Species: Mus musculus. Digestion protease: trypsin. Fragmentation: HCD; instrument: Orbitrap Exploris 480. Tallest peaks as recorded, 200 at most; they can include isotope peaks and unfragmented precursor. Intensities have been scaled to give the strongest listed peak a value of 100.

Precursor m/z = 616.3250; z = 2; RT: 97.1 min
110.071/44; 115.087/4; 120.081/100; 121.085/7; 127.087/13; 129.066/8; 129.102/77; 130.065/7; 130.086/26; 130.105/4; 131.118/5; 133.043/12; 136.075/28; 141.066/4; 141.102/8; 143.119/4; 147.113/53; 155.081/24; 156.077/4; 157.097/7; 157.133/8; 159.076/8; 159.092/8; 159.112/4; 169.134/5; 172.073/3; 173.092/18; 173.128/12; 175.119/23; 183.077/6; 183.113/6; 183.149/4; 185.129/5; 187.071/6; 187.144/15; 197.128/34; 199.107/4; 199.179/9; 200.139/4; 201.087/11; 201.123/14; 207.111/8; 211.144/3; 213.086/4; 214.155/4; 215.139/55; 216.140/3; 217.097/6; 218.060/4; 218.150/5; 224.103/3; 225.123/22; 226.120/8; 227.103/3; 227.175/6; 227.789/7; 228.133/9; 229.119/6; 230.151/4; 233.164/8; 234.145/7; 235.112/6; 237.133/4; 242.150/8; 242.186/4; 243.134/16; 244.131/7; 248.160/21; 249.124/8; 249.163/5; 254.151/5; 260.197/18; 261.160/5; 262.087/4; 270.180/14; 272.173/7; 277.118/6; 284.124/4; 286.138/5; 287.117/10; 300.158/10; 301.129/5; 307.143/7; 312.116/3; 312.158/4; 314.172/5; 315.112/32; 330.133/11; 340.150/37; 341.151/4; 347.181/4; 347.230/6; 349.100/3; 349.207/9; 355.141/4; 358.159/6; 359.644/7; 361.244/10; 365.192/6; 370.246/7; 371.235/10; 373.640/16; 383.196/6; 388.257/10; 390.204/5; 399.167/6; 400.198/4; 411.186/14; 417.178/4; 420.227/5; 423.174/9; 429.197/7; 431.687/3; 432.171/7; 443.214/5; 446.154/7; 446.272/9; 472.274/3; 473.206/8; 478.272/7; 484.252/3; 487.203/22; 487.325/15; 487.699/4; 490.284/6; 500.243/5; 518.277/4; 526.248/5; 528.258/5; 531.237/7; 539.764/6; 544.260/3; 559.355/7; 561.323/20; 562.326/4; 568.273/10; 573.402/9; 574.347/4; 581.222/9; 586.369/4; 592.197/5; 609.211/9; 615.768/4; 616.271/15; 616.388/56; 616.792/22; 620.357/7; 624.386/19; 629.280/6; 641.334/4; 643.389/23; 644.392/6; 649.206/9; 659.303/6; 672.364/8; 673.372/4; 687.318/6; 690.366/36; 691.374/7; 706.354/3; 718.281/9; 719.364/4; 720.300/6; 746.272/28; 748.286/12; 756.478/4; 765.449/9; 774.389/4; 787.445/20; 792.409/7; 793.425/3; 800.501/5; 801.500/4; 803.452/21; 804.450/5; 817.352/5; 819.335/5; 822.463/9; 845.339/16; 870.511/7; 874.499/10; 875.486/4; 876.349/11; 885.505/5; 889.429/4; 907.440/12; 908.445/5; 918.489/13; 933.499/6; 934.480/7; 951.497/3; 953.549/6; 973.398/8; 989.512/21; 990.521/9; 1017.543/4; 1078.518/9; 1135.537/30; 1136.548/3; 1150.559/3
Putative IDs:
- ELDAIEAELTK 99%
Mods: none; Elemental formula: C53H90N12O21; Error: +0.9 ppm; Intensity explained: 25%; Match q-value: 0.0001; From protein: HAUS augmin-like complex subunit 1 (Haus1, Q8BHX1); Protein's organism: Mus musculus; Neutral mass: 1230.635 Da; Stretches of unproven order: E1-L2
Peak labels: 147.113 (y1); 248.160 (y2); 361.244 (y3); 490.284 (y4); 561.323 (y5); 690.366 (y6); 803.452 (y7); 989.512 (y9); 243.134 (b2); 358.159 (b3); 429.197 (b4); 129.102 (y1-H2O); 130.086 (y1-NH3); 230.151 (y2-H2O); 472.274 (y4-H2O); 225.123 (b2-H2O); 340.150 (b3-H2O); 411.186 (b4-H2O); 215.139 (a2); 300.158 (internal LDA); 314.172 (internal AIE); 443.214 (internal IEAE); 130.105 (y1-H2O iso1); 216.140 (a2 iso1); 249.163 (y2 iso1); 341.151 (b3-H2O iso1); 562.326 (y5 iso1); 691.374 (y6 iso1); 804.450 (y7 iso1); 990.521 (y9 iso1)